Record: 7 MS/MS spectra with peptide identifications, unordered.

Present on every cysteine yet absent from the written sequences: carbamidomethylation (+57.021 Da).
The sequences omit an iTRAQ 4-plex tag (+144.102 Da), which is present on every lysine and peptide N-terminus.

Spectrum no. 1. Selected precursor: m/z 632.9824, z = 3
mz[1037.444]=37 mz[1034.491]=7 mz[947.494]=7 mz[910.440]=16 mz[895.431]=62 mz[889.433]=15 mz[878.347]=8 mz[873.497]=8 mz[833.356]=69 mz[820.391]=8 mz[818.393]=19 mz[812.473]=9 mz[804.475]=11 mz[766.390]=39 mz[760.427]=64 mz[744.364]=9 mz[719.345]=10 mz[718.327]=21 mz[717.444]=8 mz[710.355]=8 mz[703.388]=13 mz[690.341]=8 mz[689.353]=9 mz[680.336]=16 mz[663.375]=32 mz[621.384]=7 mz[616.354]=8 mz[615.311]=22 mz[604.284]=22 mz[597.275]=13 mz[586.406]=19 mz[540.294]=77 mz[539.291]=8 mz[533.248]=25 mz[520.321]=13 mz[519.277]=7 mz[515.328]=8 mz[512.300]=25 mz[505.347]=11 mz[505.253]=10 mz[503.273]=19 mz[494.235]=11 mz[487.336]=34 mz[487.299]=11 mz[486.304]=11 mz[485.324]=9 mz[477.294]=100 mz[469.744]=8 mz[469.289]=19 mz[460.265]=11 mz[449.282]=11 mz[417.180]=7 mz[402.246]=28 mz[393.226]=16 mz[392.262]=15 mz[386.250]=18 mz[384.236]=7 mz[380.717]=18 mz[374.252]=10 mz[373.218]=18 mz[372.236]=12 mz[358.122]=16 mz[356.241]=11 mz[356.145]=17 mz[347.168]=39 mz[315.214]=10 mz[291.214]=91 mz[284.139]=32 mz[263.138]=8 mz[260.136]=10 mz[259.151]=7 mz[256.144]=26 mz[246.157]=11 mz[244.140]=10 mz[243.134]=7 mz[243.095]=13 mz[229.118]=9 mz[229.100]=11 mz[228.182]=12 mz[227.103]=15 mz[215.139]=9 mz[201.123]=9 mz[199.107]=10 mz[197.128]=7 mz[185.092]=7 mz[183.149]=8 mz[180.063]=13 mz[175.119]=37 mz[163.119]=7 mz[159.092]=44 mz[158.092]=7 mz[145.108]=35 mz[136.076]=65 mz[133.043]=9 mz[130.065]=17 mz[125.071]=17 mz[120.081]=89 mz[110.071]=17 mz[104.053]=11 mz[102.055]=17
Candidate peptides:
#1 SDWANDFGVPWWK via the M+1 peak	0.99
Bond coverage: 10 of 12 | Protein match: Cytochrome b5 domain-containing protein 1 (Cyb5d1, Q5NCY3)
Annotated peaks: F immonium (120.081), whole tag (145.108), W immonium (159.092), y1 (291.214), b2 (347.168), y4(2+) (380.717), y2-NH3 (460.265), y2 (477.294), a3 (505.253), b3 (533.248), b4 (604.284), y3 (663.375), b5 (718.327), y4 (760.427), y11-H2O(2+) (766.390), b6 (833.356), b8 (1037.444)

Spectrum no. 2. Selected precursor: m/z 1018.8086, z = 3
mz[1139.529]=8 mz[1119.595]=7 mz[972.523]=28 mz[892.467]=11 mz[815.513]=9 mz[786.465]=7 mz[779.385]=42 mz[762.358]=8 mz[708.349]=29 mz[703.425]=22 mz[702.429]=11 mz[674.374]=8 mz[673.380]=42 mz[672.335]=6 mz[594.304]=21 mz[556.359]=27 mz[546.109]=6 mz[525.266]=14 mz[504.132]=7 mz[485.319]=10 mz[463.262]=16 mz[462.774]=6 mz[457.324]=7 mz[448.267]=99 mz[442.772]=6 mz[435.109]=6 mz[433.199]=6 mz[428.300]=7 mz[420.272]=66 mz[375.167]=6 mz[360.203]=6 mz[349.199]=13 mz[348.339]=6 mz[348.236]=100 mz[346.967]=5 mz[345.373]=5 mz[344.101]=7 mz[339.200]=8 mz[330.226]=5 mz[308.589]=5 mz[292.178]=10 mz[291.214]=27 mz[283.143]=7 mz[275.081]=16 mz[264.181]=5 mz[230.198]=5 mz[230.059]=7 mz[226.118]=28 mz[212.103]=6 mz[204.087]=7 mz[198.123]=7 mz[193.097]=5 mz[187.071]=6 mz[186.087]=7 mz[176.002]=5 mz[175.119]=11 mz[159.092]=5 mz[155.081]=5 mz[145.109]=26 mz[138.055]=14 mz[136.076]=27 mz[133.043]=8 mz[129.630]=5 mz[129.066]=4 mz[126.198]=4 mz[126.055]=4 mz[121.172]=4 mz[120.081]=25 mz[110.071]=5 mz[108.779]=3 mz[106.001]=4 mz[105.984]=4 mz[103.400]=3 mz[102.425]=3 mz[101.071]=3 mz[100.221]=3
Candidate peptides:
#1 FGVPQIGEFYGATECNCSIANMDGK via the M+1 peak	0.98
Bond coverage: 15 of 24 | Protein match: Long-chain fatty acid transport protein 1 (Slc27a1, Q60714)
Annotated peaks: Q immonium (101.071), F immonium (120.081), internal GA (129.066), C(cam) immonium (133.043), Y immonium (136.076), whole tag (145.109), internal AN (186.087), internal GE (187.071), internal PQ-CO (198.123), internal PQ (226.118), a1 (264.181), internal CN (275.081), y1 (291.214), b1 (292.178), y2-H2O (330.226), internal PQI (339.200), y2 (348.236), b2 (349.199), a3 (420.272), internal CNC (435.109), b3 (448.267), y3 (463.262), internal PQIGE (525.266), y4 (594.304), internal PQIGEF (672.335), b5 (673.380), y5 (708.349), y6-NH3 (762.358), y6 (779.385), b6 (786.465), y7 (892.467), b8 (972.523), b9 (1119.595), y9 (1139.529)

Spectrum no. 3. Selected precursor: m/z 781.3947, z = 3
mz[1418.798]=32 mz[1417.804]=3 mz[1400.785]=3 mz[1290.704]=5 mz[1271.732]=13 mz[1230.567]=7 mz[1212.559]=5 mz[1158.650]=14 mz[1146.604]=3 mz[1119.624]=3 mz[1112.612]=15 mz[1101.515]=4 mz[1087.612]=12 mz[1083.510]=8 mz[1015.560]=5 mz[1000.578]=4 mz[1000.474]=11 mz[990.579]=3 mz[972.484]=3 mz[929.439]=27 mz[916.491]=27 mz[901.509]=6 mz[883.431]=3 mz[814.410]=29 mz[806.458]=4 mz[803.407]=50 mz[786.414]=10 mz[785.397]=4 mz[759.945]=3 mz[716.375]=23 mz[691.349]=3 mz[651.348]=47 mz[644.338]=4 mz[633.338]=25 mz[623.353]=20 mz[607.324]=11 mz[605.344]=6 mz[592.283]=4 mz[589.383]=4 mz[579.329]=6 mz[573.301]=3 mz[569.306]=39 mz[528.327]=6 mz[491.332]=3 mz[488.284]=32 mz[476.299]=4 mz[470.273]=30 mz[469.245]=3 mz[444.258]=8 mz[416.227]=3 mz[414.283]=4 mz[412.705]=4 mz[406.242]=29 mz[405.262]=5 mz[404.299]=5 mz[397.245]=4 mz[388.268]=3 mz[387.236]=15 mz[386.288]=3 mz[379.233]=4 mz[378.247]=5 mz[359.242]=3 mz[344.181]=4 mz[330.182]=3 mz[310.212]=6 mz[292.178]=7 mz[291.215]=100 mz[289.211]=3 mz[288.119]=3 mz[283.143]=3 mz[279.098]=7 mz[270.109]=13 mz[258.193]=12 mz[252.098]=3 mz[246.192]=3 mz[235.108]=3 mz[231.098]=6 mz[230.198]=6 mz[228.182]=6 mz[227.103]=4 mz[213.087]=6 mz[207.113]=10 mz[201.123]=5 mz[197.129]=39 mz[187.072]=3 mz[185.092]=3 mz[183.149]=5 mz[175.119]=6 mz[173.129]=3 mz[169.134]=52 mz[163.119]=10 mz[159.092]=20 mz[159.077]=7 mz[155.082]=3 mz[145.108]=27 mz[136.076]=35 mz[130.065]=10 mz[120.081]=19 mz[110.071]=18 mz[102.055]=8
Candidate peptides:
#1 LETYYN(deam)ATEPVISFYDK	0.99
Bond coverage: 16 of 16 | Protein match: Adenylate kinase isoenzyme 1 (Ak1, Q9R0Y5)
Annotated peaks: E immonium (102.055), F immonium (120.081), Y immonium (136.076), whole tag (145.108), internal N(deam)A-CO (159.077), internal PV-CO (169.134), internal IS-CO (173.129), internal N(deam)A (187.072), internal PV (197.129), internal IS (201.123), internal SF-CO (207.113), internal ET-H2O (213.087), internal EP (227.103), a1 (230.198), internal ET (231.098), internal SF (235.108), b1 (258.193), internal N(deam)AT-H2O (270.109), internal YN(deam) (279.098), internal N(deam)AT (288.119), y1 (291.215), internal PVI (310.212), a2 (359.242), b2 (387.236), internal PVIS (397.245), y2 (406.242), b3-H2O (470.273), b3 (488.284), y3 (569.306), a4 (623.353), b4-H2O (633.338), b4 (651.348), y4 (716.375), y5-H2O (785.397), a5 (786.414), y5 (803.407), b5 (814.410), y6 (916.491), b6 (929.439), a7 (972.484), b7 (1000.474), y7 (1015.560), b8-H2O (1083.510), b8 (1101.515), y8 (1112.612), b9-H2O (1212.559), b9 (1230.567)

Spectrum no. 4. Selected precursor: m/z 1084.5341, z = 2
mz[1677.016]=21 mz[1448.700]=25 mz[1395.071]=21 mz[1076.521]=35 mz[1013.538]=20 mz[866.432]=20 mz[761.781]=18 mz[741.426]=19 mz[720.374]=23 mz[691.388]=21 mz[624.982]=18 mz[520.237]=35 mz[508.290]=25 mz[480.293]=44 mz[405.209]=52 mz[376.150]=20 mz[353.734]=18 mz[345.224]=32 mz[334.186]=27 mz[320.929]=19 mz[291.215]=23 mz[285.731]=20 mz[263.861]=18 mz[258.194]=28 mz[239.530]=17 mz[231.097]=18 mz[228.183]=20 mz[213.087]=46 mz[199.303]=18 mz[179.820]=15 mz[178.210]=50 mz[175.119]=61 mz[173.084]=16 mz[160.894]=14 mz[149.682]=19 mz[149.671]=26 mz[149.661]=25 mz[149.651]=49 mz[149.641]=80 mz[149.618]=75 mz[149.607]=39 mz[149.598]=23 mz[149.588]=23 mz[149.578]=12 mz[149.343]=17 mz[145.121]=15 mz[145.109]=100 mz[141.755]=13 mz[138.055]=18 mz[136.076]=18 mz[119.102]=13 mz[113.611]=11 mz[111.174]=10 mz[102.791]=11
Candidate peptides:
#1 ISYPDLEEVQTLDDTER via the M+1 peak	0.99
Bond coverage: 8 of 16 | Protein match: Deoxyuridine 5'-triphosphate nucleotidohydrolase (Dut, Q9CQ43)
Annotated peaks: Y immonium (136.076), whole tag (145.109), y1 (175.119), b1 (258.194), b2 (345.224), internal YPD (376.150), y3 (405.209), a3 (480.293), b3 (508.290), y4 (520.237), b5 (720.374), y9 (1076.521)

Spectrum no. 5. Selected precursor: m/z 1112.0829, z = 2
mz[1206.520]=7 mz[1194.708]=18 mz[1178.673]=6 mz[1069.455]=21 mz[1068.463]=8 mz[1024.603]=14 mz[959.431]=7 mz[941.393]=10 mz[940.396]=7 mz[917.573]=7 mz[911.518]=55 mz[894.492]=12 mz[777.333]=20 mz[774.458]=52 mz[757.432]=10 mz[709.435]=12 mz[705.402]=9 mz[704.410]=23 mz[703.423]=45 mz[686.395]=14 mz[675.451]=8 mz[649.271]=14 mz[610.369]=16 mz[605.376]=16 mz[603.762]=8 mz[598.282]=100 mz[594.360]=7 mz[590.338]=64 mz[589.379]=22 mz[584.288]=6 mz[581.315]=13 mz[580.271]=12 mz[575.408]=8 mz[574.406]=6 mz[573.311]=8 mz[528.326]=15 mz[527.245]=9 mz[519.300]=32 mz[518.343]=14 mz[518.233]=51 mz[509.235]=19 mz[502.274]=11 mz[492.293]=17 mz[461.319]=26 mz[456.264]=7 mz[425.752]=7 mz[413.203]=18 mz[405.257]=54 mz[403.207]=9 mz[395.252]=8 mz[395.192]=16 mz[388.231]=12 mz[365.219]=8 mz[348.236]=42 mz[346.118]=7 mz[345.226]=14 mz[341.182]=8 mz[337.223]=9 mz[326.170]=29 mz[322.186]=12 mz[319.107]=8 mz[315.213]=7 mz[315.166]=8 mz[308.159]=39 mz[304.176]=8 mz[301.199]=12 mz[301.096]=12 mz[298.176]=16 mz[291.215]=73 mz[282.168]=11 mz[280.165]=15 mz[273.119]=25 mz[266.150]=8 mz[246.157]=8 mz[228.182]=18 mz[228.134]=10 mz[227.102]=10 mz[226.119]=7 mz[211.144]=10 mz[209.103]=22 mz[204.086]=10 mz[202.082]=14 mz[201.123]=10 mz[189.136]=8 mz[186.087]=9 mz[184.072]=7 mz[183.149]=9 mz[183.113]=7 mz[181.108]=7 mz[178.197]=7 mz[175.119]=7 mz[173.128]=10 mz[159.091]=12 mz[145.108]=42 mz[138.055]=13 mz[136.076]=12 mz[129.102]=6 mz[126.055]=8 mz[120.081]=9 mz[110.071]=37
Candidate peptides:
#1 GSNDMQYQHVIETLIGK via the M+2 peak	0.98
Bond coverage: 12 of 16 | Protein match: T-complex protein 1 subunit epsilon (Cct5, P80316)
Annotated peaks: H immonium (110.071), Y immonium (136.076), whole tag (145.108), y1 (291.215), y2 (348.236), b3 (403.207), y3 (461.319), b4 (518.233), y4 (574.406), y4 13C (575.408), b5 (649.271), y5 (675.451), b6 (777.333), y7 (917.573), b7 (940.396), b7 13C (941.393), b8 (1068.463)

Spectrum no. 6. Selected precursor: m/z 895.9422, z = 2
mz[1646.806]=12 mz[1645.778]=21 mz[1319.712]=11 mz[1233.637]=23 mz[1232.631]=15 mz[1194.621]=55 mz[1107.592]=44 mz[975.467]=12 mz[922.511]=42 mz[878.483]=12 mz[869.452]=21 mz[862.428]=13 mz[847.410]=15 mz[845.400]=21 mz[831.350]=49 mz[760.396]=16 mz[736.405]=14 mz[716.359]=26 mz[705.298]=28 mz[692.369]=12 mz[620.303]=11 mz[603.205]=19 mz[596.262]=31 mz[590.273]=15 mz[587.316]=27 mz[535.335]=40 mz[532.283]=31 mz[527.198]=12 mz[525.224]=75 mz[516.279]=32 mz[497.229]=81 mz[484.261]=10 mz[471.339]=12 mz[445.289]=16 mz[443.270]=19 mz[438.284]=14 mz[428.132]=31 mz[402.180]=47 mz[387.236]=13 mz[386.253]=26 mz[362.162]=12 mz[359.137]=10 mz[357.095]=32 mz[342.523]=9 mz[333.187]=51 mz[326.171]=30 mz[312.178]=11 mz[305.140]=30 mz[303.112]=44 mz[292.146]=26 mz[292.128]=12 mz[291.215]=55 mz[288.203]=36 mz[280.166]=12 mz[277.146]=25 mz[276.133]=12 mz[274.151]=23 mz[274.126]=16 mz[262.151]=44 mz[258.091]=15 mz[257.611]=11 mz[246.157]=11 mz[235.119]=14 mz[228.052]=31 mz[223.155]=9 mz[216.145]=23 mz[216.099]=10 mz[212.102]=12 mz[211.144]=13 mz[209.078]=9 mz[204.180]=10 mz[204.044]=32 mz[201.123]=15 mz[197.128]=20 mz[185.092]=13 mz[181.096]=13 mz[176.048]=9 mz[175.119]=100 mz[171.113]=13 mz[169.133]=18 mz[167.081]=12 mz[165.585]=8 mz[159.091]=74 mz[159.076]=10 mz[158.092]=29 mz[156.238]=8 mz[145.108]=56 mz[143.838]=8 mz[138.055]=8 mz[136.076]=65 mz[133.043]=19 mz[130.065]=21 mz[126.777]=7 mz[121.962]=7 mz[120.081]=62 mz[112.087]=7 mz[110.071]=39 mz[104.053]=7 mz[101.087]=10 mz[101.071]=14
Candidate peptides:
#1 CGYAPVEFFLEGTR via the M+1 peak	0.99
Bond coverage: 7 of 13 | Protein match: Dihydroxyacetone phosphate acyltransferase (Gnpat, P98192)
Annotated peaks: R-NH3 immonium (112.087), F immonium (120.081), C(cam) immonium (133.043), Y immonium (136.076), whole tag (145.108), y1-NH3 (158.092), y1 (175.119), a1 (277.146), internal GYA (292.128), b1 (305.140), internal PVE (326.171), y3 (333.187), b2 (362.162), a3 (497.229), b3 (525.224), b4 (596.262), y7 (869.452), y10 (1194.621)

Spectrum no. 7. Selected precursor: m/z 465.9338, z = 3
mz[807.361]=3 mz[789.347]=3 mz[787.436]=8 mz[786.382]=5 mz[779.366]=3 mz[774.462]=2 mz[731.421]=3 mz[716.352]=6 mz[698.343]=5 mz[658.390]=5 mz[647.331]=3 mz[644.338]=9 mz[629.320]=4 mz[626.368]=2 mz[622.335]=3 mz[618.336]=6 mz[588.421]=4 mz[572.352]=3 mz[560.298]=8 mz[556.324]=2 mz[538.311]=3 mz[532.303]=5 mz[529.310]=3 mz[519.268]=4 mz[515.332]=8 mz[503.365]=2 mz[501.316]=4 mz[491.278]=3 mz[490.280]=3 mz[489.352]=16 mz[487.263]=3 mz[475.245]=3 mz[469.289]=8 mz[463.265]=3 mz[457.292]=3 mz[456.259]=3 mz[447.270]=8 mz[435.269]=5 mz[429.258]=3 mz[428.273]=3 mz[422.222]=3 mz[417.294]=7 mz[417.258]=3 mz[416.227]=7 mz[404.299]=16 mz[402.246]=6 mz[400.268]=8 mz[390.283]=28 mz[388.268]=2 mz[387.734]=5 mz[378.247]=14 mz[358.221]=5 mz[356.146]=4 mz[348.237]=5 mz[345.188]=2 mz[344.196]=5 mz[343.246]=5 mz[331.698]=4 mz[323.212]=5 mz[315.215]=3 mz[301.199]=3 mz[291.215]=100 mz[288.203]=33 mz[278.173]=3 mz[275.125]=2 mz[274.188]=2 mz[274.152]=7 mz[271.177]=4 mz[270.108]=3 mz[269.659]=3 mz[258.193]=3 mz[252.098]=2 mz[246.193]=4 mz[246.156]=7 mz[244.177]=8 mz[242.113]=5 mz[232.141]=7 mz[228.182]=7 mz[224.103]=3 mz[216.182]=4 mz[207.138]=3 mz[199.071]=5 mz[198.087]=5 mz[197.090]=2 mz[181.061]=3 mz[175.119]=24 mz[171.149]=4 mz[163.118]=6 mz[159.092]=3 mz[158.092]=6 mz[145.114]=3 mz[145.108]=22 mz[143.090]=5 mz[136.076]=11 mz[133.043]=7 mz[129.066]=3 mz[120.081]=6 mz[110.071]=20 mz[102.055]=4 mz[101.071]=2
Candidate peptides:
#1 VVGCSCVVVK via the M+1 peak	0.90
Bond coverage: 9 of 9 | Protein match: Small ribosomal subunit protein eS12 (Rps12, P63323)
Annotated peaks: C(cam) immonium (133.043), whole tag (145.108), a1 (216.182), b1 (244.177), y1-NH3 (274.188), y1 (291.215), b2 (343.246), y2 (390.283), b3 (400.268), y3 (489.352), a4 (532.303), b4 (560.298), y4 (588.421), b5-H2O (629.320), b5 (647.331), y5-NH3 (731.421), a6 (779.366), b6-H2O (789.347), b6 (807.361)

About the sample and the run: The sample derives from Mus musculus. Sample details: material: sperm; itraq mix: Cmtm4 knockout and wild type. The proteins were cleaved with trypsin. Acquisition was done on Q Exactive.